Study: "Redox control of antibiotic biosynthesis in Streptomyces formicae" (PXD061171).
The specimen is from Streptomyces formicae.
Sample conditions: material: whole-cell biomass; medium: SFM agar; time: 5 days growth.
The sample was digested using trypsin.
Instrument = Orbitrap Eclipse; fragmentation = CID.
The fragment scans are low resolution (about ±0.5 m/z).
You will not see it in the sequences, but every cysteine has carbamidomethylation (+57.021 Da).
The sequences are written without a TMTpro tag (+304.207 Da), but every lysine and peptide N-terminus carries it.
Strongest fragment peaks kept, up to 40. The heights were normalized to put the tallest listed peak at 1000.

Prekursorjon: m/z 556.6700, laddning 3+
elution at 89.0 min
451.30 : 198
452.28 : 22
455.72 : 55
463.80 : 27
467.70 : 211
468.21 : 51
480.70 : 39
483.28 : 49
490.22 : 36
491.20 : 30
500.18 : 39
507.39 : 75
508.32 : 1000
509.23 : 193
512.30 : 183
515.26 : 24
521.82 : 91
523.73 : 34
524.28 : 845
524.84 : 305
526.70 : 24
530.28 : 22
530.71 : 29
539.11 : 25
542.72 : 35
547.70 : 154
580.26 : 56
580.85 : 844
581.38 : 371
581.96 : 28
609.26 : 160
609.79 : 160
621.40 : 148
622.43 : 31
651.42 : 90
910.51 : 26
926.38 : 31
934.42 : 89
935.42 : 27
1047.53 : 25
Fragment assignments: 451.30 (y1+ +K), 508.32 (y2+ +G), 621.40 (y3+ +L), 651.42 (b4+), 934.42 (b7+ +PAD), 467.70 (b7++), 1047.53 (b8+ +L), 524.28 (b8++), 580.85 (b9++ +L), 515.26 (b8-H2O++), 609.26 (b10++ or y9-H2O++), 452.28 (y1+ 13C), 622.43 (y3+ 13C), 935.42 (b7+ 13C)
Shortlist:
#1 AGAFPADLLGK: high, 99%
Error: -1.3 ppm; Matched intensity: 63%; Backbone bonds with an ion: 5 of 10; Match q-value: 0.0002; Protein: SalK (KY5_7115c, A0A291QKZ4); Taxon: Streptomyces formicae; Neutral mass: 1666.988 Da; Order not fixed by the main ion series: A1-F4, P5-D7